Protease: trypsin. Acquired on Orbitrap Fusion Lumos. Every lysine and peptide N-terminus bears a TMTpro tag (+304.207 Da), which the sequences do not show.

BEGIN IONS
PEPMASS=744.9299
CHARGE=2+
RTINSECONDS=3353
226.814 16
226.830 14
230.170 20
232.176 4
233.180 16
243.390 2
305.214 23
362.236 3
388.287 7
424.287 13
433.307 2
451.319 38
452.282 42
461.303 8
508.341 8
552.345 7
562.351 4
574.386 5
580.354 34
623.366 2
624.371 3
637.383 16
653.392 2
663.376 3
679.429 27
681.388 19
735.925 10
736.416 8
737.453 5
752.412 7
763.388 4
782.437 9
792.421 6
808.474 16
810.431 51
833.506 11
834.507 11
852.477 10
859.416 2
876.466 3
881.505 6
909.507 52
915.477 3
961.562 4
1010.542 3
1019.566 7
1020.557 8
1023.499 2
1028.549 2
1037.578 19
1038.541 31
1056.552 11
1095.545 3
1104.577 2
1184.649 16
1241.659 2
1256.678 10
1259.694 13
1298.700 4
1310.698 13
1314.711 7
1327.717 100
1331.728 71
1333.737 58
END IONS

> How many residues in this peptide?
It has 7 residues.

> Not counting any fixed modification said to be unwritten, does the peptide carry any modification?
Negative.

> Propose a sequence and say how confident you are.
  FQTEVEK - confident, 98%

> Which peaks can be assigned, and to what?
y1 451.32
y3 679.43
y4 808.47
y6 1037.58
b1 452.28
b3 681.39
b4 810.43
b5 909.51
b6 1038.54
y1-H2O 433.31
y2-H2O 562.35
y6-H2O 1019.57
y6-NH3 1020.56
b3-H2O 663.38
b4-H2O 792.42
a1 424.29
a2 552.35
a3 653.39
a4 782.44
a5 881.51
a6 1010.54
prec-H2O(2+) 735.93
prec-NH3(2+) 736.42
tag ion 305.21

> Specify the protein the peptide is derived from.
Ribosomal RNA small subunit methyltransferase H (rsmH, P62469), residues 96 to 102.